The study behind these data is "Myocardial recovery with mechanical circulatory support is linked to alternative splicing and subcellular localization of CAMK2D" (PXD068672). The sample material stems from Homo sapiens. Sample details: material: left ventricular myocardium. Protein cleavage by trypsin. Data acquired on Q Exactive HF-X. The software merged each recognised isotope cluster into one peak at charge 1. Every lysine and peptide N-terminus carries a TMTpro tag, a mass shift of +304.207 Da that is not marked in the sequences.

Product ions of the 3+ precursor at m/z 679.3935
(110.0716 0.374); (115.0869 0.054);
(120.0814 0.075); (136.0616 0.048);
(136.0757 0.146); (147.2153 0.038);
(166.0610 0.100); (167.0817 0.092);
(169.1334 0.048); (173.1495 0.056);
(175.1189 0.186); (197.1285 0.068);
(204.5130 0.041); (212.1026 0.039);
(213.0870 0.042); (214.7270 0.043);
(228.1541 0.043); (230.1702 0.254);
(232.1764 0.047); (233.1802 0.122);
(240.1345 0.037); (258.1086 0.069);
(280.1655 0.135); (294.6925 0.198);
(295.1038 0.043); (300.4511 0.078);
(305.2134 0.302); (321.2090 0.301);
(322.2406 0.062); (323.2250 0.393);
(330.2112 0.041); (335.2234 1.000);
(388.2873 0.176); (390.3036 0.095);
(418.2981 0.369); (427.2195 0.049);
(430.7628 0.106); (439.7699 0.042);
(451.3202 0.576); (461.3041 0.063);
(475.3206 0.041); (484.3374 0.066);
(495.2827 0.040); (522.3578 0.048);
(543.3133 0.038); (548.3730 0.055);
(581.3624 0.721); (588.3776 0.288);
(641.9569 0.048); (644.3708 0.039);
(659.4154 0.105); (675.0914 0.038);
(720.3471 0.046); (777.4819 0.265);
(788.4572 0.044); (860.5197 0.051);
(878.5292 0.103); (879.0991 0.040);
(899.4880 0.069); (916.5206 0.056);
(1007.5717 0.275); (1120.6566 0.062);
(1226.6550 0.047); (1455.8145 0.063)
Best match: IYPVTEIQEAHK (0.99)
Mods: only the fixed ones
Chemical formula: C81[13C]14H152N18[15N]4O26
Precursor mass error: -0.6 ppm
Backbone bonds with an ion: 10 of 11
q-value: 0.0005
Protein: Quinone oxidoreductase PIG3 (TP53I3, Q53FA7)
Neutral mass: 2035.159 Da
Residues whose order the peaks leave open: P3-V4
Peak labels: 110.0716 is imm. H; 136.0757 is imm. Y; 169.1334 is int PV-CO; 197.1285 is int PV; 258.1086 is int QE; 294.6925 is y2++; 305.2134 is cleaved tag; 330.2112 is y3++; 390.3036 is a1; 418.2981 is b1; 427.2195 is int PVTE; 451.3202 is y1; 581.3624 is b2; 588.3776 is y2; 659.4154 is y3; 777.4819 is b4; 788.4572 is y4; 860.5197 is b5-H2O; 878.5292 is b5; 899.4880 is y5-NH3; 916.5206 is y5; 1007.5717 is b6; 1120.6566 is b7; 1455.8145 is y10